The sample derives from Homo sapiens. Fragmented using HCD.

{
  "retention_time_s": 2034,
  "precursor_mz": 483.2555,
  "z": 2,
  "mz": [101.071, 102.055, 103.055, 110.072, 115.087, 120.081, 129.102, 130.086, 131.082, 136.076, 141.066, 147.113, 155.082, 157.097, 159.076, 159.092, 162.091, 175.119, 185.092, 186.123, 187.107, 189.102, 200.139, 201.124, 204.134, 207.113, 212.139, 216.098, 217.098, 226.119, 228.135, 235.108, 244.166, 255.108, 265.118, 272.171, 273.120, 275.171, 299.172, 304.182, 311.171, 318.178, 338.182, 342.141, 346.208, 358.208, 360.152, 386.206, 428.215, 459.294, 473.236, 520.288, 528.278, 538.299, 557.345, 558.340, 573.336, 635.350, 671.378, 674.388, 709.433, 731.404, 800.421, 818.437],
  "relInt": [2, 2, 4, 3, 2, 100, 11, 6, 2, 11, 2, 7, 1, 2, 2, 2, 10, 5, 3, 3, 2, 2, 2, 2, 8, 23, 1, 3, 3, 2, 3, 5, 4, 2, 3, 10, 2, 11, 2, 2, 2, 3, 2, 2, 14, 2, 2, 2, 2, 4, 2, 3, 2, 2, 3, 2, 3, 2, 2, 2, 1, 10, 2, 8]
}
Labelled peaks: [(120.081, "immonium F"), (129.102, "y1-H2O"), (130.086, "y1-NH3"), (131.082, "internal-GT-CO"), (141.066, "internal-GT-H2O"), (147.113, "y1"), (159.076, "internal-GT"), (186.123, "y2-H2O"), (187.107, "y2-NH3"), (200.139, "internal-NI-CO"), (204.134, "y2"), (207.113, "a2"), (216.098, "internal-TN"), (217.098, "b2-H2O"), (228.135, "internal-NI"), (235.108, "b2"), (255.108, "internal-GTN-H2O"), (273.120, "internal-GTN"), (275.171, "y3"), (299.172, "internal-NIA"), (346.208, "y4"), (360.152, "internal-SGTN"), (386.206, "internal-GTNI"), (459.294, "y5"), (573.336, "y6"), (674.388, "y7"), (731.404, "y8"), (800.421, "y9-H2O"), (818.437, "y9")]
Candidate sequences:
1. FSGTNIAAGK, near certain
Mods: none
Precursor error: -1.4 ppm
Intensity explained: 70%
Bond coverage: 9 of 9
Neutral mass: 964.496 Da
Order taken from the database: none